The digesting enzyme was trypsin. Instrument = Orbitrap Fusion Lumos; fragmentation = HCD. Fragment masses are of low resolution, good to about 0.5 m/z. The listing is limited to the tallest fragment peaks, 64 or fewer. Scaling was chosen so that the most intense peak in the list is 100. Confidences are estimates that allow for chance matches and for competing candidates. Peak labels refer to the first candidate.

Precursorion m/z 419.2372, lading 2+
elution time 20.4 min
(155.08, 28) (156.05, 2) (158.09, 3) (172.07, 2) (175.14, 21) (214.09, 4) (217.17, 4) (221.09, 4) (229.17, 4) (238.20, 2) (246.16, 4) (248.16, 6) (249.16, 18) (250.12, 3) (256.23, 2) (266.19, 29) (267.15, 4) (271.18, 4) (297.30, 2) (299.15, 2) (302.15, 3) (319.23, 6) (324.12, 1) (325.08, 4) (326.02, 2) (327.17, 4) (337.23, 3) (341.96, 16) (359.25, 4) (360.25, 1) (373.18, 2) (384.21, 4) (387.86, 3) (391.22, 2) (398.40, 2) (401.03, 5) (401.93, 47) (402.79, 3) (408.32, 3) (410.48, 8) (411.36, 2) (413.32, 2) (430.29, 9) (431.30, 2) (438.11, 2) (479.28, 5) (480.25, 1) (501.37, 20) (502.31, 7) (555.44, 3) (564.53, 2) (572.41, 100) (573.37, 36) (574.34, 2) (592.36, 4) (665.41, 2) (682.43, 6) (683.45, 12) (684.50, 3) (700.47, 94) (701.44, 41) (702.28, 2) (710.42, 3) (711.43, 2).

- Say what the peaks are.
  158.09 y1-17; 175.14 y1; 229.17 y2-17; 246.16 y2; 248.16 b2-18; 249.16 b2-17; 266.19 b2; 319.23 b3-18; 337.23 b3; 359.25 y3; 408.32 b4; 430.29 y4; 431.30 y4 M+1; 479.28 b5; 480.25 b5 M+1; 501.37 y5; 502.31 y5 M+1; 555.44 y6-17; 572.41 y6; 573.37 y6 M+1; 592.36 b6; 682.43 y7-18; 683.45 y7-17; 684.50 y7-17 M+1; 700.47 y7; 701.44 y7 M+1

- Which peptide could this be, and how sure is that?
  HQAAAIAR
Reliability: almost certain
Close rivals: none

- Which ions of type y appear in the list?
  y1, y2, y3, y4, y5, y6 and y7.

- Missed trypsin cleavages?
  No missed sites.

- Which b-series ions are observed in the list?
  b2, b3, b4, b5 and b6.

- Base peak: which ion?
  At m/z 572.41: y6, corresponding to the last 6 residues (AAAIAR), charge 1+.